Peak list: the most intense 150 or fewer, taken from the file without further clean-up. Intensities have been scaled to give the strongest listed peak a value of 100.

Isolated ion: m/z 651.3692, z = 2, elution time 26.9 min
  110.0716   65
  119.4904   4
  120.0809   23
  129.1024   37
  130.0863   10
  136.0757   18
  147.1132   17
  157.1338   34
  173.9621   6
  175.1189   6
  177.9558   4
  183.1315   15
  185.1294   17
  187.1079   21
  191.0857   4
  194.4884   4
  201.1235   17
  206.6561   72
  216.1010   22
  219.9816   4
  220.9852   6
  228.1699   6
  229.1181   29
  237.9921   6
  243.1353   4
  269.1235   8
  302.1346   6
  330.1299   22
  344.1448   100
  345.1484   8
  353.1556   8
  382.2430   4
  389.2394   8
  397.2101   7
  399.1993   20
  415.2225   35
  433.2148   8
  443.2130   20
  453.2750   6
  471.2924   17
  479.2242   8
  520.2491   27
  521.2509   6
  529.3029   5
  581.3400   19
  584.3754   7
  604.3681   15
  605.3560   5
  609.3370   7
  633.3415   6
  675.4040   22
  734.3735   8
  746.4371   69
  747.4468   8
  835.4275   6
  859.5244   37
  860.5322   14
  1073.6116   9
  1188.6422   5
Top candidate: IDDVIAASKLEK, 0.99
Modified residues: none
Calculated monoisotopic mass: 1300.7238 Da
Cleavages seen: 9 of 11
From protein: Thermosome subunit (PFDSM3638_09940, A0A5C0XS07)
Organism: Pyrococcus furiosus
Observed mass: 1300.724 Da
Peak labels: 129.1024 = y(1)-H2O+ | 130.0863 = y(1)-NH3+ | 147.1132 = y(1)+ | 201.1235 = a(2)+ | 229.1181 = b(2)+ | 330.1299 = DDV internal | 344.1448 = b(3)+ | 345.1484 = b(3)+ isotope | 389.2394 = y(3)+ | 443.2130 = b(4)+ | 471.2924 = y(9)-NH3++ | 604.3681 = y(5)+ | 675.4040 = y(6)+ | 746.4371 = y(7)+ | 747.4468 = y(7)+ isotope | 859.5244 = y(8)+ | 860.5322 = y(8)+ isotope | 1073.6116 = y(10)+ | 1188.6422 = y(11)+

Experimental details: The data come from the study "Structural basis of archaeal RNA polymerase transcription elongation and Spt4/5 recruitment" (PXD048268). The origin of the sample is Pyrococcus furiosus. Recorded for this sample: strain: HisOnly; material: His-tag affinity eluate from cell lysate; genotype: plasmid expressing 6xHis-tag only; treatment: pulldown bait: His-tag only (control); time: 12 hours growth; medium: half-strength SME with yeast extract, peptone, pyruvate; setting: 95 °C, anaerobic. The digestion used trypsin. Acquisition instrument: Q Exactive HF.